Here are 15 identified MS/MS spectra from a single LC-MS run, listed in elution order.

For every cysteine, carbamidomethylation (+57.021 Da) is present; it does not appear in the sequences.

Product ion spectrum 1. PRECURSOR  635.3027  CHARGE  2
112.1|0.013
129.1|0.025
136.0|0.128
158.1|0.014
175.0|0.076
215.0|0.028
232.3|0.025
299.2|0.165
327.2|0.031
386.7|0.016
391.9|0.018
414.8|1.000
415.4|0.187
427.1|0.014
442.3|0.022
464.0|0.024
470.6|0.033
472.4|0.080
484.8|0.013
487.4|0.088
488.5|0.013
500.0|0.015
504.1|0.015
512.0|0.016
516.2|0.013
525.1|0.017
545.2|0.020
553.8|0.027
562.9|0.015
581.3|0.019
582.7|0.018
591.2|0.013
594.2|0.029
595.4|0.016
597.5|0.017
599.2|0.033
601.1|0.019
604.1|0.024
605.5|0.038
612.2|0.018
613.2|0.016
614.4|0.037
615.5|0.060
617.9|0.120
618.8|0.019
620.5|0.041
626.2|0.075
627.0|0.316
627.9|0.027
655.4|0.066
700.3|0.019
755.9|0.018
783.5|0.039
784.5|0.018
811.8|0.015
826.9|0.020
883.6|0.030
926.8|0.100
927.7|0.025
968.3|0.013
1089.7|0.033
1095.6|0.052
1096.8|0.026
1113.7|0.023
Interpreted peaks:
232.3  y2 +GR
487.4  y5 +PSA
615.5  y6 +Q
414.8  y8++ +GR
472.4  y9++ +D
553.8  y10++ +Y
327.2  b2 +YY
442.3  b3 +D
655.4  b5 +GR
783.5  b6 +Q
1095.6  b10
1089.7  y10-NH3
299.2  a2
488.5  y5 iso1
784.5  b6 iso1
Top hit: YYDGRQPSAGR (prob. 99%)
Mods: none
Chemical formula: C54H80N18O18
Source protein: Fructose-1,6-bisphosphatase class 1 (fbp, A9W1C8)
Position in protein: 326-336

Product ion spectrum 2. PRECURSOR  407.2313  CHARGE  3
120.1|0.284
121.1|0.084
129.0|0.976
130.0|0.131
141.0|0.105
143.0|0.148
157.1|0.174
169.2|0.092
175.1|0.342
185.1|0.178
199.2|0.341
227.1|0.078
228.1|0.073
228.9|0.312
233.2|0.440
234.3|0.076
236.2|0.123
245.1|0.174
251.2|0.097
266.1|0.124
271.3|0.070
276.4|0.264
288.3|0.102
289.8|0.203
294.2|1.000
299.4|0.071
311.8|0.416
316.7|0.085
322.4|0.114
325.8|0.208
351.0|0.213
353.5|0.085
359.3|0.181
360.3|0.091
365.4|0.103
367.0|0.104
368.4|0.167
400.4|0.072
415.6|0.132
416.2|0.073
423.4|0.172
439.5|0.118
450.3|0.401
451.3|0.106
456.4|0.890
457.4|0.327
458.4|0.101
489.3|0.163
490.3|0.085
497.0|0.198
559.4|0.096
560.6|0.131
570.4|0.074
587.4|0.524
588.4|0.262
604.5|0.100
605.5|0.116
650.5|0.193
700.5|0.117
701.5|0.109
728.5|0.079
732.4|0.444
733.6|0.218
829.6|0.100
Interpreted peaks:
489.3  y4
732.4  y7 +GAD
367.0  y7++
423.4  y8++ +L
497.0  y9++ +F
129.0  y1-H2O
120.1  imm(F)
733.6  y7 iso1
Top hit: VKFLGADERGK (prob. 99%)
Mods: none
Chemical formula: C54H90N16O16
Source protein: Polyribonucleotide nucleotidyltransferase (pnp, A9W8P8)
Position in protein: 675-685

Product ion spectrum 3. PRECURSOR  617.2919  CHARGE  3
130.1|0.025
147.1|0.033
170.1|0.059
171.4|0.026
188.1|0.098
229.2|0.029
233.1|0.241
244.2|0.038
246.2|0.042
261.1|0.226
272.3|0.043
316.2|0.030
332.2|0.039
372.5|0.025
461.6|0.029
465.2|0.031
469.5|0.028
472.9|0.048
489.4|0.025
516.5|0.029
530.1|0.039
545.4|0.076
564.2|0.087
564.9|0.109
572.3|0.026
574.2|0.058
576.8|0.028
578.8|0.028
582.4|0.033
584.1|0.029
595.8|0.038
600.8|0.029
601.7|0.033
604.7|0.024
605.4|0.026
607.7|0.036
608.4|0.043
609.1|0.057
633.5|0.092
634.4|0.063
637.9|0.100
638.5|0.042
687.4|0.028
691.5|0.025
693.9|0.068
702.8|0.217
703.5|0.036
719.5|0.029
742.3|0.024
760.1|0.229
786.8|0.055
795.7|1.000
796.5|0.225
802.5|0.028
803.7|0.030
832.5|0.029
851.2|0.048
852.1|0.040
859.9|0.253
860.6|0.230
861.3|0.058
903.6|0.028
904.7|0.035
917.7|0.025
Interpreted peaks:
147.1  y1 +K
246.2  y2 +V
719.5  y7
637.9  y12++
702.8  y13++ +E
760.1  y14++ +D
795.7  y15++ +A
859.9  y16++ +E
261.1  b2 +ME
332.2  b3 +A
564.9  y11-H2O++
233.1  a2
Top hit: MEADEQSRPSSPSTTVK (prob. 99%)
Mods: none
Chemical formula: C74H124N22O31S

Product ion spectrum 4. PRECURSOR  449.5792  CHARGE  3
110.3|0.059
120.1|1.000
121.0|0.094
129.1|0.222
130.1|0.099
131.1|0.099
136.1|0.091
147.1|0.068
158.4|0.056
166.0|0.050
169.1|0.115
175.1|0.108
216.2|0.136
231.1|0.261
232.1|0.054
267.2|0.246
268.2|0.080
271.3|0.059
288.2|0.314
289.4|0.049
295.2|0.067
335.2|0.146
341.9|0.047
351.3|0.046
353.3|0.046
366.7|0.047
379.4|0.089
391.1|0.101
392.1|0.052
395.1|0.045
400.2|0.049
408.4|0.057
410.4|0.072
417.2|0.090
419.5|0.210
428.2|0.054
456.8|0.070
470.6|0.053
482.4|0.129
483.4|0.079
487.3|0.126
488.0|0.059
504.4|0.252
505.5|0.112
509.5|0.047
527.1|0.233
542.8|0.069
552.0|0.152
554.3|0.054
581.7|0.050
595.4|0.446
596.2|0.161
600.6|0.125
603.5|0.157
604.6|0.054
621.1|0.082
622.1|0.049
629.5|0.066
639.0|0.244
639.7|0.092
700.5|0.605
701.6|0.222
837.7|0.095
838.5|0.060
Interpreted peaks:
175.1  y1 +R
288.2  y2 +L
417.2  y3 +E
504.4  y4 +S
603.5  y5 +V
700.5  y6 +P
837.7  y7 +H
419.5  y7++
527.1  y9++ +SK
600.6  y10++ +F
295.2  b2 +FF
271.3  y2-NH3
487.3  y4-NH3
629.5  b5-H2O
267.2  a2
110.3  imm(H)
120.1  imm(F)
505.5  y4 iso1
604.6  y5 iso1
701.6  y6 iso1
838.5  y7 iso1
Top hit: FFSKHPVSELR (prob. 99%)
Mods: none
Chemical formula: C63H95N17O16

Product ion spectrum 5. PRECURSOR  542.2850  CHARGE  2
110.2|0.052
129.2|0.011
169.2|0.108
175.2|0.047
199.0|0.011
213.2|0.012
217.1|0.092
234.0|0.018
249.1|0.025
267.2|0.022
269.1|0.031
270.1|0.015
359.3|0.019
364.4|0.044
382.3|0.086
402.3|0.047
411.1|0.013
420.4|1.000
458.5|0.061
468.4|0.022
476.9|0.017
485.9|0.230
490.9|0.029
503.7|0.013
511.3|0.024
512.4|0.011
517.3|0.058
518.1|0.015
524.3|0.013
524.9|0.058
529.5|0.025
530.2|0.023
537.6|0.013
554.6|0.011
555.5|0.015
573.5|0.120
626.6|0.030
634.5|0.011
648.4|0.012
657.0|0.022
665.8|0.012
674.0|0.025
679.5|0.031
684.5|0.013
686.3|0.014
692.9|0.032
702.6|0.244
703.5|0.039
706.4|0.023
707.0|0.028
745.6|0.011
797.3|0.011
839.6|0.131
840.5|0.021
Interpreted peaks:
175.2  y1 +R
458.5  y4 +VAI
573.5  y5 +D
702.6  y6 +E
839.6  y7 +H
420.4  y7++
485.9  y8++ +M
382.3  b3 +LMH
511.3  b4 +E
364.4  b3-H2O
110.2  imm(H)
512.4  b4 iso1
703.5  y6 iso1
840.5  y7 iso1
Top hit: LMHEDVAIR (prob. 99%)
Mods: none
Chemical formula: C46H78N14O14S
Source protein: Small ribosomal subunit protein uS3 (rpsC, A0A1S1P4Z3)
Position in protein: 32-40

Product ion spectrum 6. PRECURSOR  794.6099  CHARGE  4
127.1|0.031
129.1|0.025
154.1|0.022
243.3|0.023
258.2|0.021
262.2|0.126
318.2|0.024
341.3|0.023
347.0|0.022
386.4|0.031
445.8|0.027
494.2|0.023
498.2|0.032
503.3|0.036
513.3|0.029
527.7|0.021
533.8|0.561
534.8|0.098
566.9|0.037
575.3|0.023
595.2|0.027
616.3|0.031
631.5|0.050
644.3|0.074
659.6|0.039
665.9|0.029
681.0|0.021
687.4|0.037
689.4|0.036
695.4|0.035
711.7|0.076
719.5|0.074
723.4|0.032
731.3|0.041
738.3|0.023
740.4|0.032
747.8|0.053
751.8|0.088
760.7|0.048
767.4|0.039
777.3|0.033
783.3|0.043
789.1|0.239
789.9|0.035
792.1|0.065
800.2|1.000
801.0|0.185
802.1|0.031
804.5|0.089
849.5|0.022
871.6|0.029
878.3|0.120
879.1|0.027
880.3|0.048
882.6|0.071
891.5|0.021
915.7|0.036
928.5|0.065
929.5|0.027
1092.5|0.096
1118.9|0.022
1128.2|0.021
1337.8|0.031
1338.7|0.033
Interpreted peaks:
262.2  y2 +SR
747.8  y6
1118.9  y10
751.8  y15++
800.2  y16++ +P
878.3  y18++ +GV
631.5  b7
760.7  b8 +E
891.5  b9 +M
Top hit: GDAMKAGEMGGGSGNTGVPGASPAAEGNKNQDSR (prob. 90%)
Mods: none
Chemical formula: C124H203N43O51S2

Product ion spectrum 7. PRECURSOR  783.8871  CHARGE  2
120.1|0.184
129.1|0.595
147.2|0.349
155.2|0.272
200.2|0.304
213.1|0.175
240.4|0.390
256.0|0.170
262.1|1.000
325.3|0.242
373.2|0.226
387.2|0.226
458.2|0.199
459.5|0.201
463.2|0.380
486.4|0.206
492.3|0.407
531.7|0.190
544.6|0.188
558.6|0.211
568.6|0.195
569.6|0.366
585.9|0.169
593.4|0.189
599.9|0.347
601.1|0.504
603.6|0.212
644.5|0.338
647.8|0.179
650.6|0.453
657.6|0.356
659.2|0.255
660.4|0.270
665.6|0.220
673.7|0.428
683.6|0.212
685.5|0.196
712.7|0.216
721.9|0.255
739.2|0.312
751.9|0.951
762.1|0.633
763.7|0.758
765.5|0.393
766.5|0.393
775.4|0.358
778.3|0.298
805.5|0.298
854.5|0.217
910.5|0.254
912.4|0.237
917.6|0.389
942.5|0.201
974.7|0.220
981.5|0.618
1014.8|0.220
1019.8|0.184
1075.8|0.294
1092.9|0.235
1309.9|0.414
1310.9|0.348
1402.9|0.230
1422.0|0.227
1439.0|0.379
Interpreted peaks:
147.2  y1 +K
262.1  y2 +D
492.3  y4 +TE
593.4  y5 +T
650.6  y6 +G
763.7  y7 +L
910.5  y8 +F
981.5  y9 +A
1309.9  y12 +EAQ
1439.0  y13 +E
387.2  b3 +KEE
458.2  b4 +A
657.6  b6 +QA
917.6  b8 +FL
459.5  b8++
974.7  b9 +G
1075.8  b10 +T
240.4  b2-H2O
568.6  b5-H2O
569.6  b5-NH3
1402.9  b13-H2O
120.1  imm(F)
1310.9  y12 iso1
Top hit: KEEAQAFLGTTEDK (prob. 99%)
Mods: none
Chemical formula: C67H107N17O26

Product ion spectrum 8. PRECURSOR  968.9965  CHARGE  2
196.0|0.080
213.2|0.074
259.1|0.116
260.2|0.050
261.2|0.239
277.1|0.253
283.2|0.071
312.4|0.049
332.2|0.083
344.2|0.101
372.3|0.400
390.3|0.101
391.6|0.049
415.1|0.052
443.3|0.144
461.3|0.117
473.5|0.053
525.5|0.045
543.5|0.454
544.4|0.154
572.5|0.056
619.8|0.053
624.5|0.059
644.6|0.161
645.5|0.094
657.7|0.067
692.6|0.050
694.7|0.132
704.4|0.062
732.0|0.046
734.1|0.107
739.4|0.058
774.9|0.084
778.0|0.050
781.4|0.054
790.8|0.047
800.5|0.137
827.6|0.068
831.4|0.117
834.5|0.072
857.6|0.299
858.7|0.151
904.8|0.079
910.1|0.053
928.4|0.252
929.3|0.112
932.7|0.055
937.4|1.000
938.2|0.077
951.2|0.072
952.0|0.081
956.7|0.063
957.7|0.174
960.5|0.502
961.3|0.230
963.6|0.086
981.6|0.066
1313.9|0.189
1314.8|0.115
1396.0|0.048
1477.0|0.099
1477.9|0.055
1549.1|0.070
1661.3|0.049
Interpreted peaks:
261.2  y3 +GGK
543.5  y6 +PGK
644.6  y7 +T
800.5  y9 +GV
857.6  y10 +G
956.7  y11 +V
1313.9  y15
657.7  y15++
1477.0  y16 +Y
831.4  y18++ +IA
904.8  y19++ +M(+15.99)
277.1  b2 +EM(+15.99)
390.3  b3 +I
461.3  b4 +A
624.5  b5 +Y
981.6  b9
525.5  y6-H2O
259.1  b2-H2O
372.3  b3-H2O
443.3  b4-H2O
963.6  b9-H2O
960.5  precursor-H2O++
544.4  y6 iso1
858.7  y10 iso1
1314.8  y15 iso1
1477.9  y16 iso1
Top hit: EM(+15.99)IAYGSNVVGGVTPGKGGK (prob. 99%)
Mods: oxidation on M2
Chemical formula: C83H137N23O28S
Source protein: Succinate--CoA ligase [ADP-forming] subunit alpha (mtkB, A0A1S1P988)
Position in protein: 27-46

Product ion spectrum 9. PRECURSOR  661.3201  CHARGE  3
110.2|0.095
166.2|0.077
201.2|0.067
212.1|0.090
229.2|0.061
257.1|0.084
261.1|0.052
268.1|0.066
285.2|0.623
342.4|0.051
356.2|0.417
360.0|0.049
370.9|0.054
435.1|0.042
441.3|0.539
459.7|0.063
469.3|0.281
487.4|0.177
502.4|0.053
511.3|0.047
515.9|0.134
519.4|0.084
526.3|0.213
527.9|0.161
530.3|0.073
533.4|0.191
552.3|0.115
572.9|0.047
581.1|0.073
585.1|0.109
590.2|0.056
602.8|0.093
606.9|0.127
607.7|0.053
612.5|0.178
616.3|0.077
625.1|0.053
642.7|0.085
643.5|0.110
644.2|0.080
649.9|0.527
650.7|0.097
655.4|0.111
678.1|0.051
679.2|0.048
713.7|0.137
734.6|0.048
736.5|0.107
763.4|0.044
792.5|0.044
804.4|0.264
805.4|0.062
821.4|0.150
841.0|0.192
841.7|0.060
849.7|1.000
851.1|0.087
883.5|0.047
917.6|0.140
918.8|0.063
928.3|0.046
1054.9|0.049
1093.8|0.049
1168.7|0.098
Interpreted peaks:
487.4  y4
804.4  y7 +AMD
917.6  y8 +I
527.9  y9++ +H
1168.7  y10 +N
585.1  y10++
678.1  y11++ +W
713.7  y12++ +A
792.5  y14++ +GT
821.4  y15++ +G
849.7  y16++ +G
612.5  y17+++ +H
285.2  b2 +FH
533.4  b10++
356.2  b10+++
257.1  a2
655.4  precursor-H2O+++
110.2  imm(H)
805.4  y7 iso1
Top hit: FHGGGTAWNHIAMDQAIR (prob. 99%)
Mods: none
Chemical formula: C87H128N28O24S

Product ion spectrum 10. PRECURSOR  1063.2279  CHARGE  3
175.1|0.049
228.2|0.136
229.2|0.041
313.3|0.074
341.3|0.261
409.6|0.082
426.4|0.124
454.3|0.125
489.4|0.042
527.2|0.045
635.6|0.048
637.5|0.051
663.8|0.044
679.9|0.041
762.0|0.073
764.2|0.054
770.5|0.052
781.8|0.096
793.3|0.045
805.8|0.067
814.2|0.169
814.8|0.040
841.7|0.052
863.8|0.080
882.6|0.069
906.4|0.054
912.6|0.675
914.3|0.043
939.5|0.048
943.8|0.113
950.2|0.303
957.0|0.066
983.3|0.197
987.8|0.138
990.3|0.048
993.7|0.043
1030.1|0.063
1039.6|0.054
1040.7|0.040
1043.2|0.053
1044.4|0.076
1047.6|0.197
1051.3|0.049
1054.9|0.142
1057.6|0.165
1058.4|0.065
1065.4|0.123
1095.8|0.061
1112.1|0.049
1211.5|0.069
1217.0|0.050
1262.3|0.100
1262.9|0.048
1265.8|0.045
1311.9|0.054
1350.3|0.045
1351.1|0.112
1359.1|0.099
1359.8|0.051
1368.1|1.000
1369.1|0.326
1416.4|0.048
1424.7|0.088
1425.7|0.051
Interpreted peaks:
175.1  y1 +R
489.4  y4 +EQG
983.3  y19++
1368.1  y26++
912.6  y26+++
950.2  y27+++ +I
987.8  y28+++ +I
228.2  b3 +GGI
341.3  b4 +I
454.3  b5 +I
1095.8  b11
882.6  b17++
1350.3  b27++
943.8  b28+++ +E
1065.4  b21-NH3++
426.4  a5
1359.1  y26-H2O++ or y26-NH3++
1424.7  y14 or y27++
1057.6  precursor-H2O+++
Top hit: GGIIIPDTAKEKPQEGEIVAVGPGARDEQGR (prob. 90%)
Mods: none
Chemical formula: C136H227N41O47

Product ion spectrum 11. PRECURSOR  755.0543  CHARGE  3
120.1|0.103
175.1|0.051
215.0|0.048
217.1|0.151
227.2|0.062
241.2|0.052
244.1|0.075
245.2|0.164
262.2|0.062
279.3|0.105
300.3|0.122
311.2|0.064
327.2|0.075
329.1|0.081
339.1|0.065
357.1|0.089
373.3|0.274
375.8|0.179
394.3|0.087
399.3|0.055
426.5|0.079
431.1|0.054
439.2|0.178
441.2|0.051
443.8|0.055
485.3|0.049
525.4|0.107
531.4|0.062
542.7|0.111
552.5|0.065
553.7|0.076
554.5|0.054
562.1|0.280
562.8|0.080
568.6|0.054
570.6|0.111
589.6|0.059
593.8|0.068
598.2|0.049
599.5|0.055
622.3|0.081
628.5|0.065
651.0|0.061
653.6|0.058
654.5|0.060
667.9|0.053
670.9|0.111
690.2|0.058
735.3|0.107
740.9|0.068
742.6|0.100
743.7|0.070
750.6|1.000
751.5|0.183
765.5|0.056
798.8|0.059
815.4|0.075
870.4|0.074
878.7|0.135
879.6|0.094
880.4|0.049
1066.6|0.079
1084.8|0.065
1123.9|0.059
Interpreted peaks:
175.1  y1 +R
439.2  y3 +TY
552.5  y4 +I
653.6  y5 +T
750.6  y6 +P
375.8  y6++
878.7  y7 +Q
562.1  y9++ +PF
244.1  b3 +VGS
357.1  b4 +I
525.4  b6-H2O
120.1  imm(F)
751.5  y6 iso1
879.6  y7 iso1
Top hit: VGSISVNNAQGNPFQPTITYR (prob. 99%)
Mods: none
Chemical formula: C99H155N29O32

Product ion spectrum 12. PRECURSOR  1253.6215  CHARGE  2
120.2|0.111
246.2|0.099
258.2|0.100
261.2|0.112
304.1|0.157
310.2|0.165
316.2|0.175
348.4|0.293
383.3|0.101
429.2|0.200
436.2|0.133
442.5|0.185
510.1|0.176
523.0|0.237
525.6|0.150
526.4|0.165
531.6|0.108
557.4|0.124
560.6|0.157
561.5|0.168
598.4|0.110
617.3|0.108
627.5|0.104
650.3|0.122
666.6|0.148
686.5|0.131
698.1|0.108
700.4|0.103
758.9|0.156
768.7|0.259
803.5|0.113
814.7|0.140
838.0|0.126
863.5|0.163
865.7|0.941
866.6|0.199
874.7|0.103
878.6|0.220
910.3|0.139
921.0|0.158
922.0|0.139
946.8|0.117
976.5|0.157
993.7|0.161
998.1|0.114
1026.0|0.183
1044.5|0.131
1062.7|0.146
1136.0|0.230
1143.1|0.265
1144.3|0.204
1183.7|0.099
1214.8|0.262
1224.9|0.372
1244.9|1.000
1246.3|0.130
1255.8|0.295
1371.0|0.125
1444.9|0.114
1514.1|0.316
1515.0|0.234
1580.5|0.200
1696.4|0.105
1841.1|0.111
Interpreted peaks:
304.1  y2 +ER
561.5  y5 +SAV
700.4  y12++
1514.1  y14 +GG
1841.1  y17 +PDD
921.0  y17++
1224.9  y22++
666.6  b6
878.6  b8 +PD
993.7  b9 +D
976.5  b9-NH3
1244.9  precursor-H2O++
120.2  imm(F)
1515.0  y14 iso1
Top hit: GYGFIQPDDGGKDVFVHISAVER (prob. 90%)
Mods: none
Chemical formula: C113H168N30O35

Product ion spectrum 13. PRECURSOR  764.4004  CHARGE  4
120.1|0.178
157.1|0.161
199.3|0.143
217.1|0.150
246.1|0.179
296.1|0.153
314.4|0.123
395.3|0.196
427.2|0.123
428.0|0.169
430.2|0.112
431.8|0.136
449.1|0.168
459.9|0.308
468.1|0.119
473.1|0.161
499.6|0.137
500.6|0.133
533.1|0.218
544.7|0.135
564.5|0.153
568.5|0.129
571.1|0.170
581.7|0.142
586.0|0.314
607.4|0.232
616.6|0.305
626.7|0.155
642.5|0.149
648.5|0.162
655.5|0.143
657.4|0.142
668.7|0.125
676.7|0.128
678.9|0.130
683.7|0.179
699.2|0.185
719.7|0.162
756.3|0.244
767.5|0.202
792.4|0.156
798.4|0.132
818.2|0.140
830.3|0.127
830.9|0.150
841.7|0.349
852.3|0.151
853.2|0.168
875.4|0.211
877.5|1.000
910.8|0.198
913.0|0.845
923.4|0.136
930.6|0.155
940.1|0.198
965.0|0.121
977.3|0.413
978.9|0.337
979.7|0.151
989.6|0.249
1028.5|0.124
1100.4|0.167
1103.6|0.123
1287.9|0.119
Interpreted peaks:
1028.5  y9
586.0  y11++ +AA
642.5  y12++ +I
792.4  y15++ +DAI
841.7  y16++ +V
977.3  y19++ +EAA
459.9  b9++
989.6  b10 +A
616.6  b12++ +IE
830.3  b17++
978.9  b20++ +IIA
427.2  b4-H2O
Top hit: GMKQVTDTGAIEAAVDAIIAANPDKVEQAK (prob. 90%)
Mods: none
Chemical formula: C130H220N36O46S
Source protein: Aspartyl/glutamyl-tRNA(Asn/Gln) amidotransferase subunit B (gatB, A9VWZ8)
Position in protein: 424-453

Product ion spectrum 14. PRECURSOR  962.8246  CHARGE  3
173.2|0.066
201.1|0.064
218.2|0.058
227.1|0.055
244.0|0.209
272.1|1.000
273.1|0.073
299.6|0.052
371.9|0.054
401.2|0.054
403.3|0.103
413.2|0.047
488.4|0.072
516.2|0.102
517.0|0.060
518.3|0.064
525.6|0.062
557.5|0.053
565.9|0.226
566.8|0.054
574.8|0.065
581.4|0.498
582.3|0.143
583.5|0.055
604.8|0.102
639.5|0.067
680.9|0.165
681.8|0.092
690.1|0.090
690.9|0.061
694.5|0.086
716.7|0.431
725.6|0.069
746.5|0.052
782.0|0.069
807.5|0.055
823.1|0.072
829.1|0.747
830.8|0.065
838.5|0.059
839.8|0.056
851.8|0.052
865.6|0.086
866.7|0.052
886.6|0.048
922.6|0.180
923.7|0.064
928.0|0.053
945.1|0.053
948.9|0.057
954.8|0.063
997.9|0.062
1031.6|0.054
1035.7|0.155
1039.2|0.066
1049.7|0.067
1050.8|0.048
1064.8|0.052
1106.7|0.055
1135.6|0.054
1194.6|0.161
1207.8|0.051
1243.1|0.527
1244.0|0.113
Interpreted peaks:
218.2  y2 +AK
581.4  y5 +PHE
694.5  y6 +I
807.5  y7 +L
922.6  y8 +D
1035.7  y9 +I
1106.7  y10 +A
1207.8  y11 +T
604.8  y11++
1243.1  y23++
829.1  y23+++
173.2  b2 +DG
272.1  b3 +V
403.3  b4 +M
1135.6  b11-H2O
1031.6  b20-H2O++
582.3  y5 iso1
923.7  y8 iso1
Top hit: DGVMPPTLNLDNPSVETAIDLIPHEAK (prob. 90%)
Mods: none
Chemical formula: C126H204N32O43S

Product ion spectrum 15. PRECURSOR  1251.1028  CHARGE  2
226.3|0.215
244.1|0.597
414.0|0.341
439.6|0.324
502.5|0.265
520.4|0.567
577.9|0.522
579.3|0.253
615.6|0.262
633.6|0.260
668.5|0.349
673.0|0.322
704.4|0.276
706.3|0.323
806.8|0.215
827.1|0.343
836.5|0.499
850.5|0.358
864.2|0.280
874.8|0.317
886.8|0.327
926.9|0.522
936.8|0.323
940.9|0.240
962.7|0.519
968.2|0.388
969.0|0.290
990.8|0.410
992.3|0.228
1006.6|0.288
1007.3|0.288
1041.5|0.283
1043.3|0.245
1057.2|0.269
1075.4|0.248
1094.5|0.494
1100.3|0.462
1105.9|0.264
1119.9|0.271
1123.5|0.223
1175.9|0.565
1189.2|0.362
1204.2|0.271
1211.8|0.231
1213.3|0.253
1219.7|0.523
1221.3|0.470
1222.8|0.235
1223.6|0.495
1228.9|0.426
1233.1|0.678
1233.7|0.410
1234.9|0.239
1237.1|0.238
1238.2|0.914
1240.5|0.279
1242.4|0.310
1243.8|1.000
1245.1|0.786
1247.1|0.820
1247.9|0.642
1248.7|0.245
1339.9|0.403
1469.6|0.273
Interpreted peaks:
244.1  y2 +PK
836.5  y8
1006.6  y10 +AV
1339.9  y13 +AFD
520.4  b5
633.6  b6 +I
704.4  b7 +A
1233.7  b12
226.3  y2-H2O
615.6  b6-H2O
1242.4  precursor-H2O++
Top hit: TLTGM(+15.99)IADDVEAFDAVMGAYGLPK (prob. 90%)
Mods: oxidation on M5
Chemical formula: C110H173N25O37S2

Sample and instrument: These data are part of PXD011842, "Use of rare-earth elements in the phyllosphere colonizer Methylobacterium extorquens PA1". Sample species: Methylorubrum extorquens PA1. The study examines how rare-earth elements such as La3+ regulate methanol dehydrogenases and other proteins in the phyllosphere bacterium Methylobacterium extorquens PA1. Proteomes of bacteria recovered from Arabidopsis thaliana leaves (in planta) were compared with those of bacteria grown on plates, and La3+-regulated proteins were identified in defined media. The sample: strain: PA1; material: bacterial cells. The proteins had been digested by trypsin. Fragmentation by HCD; spectra measured on Orbitrap Fusion. Fragment tolerance: 0.5 m/z.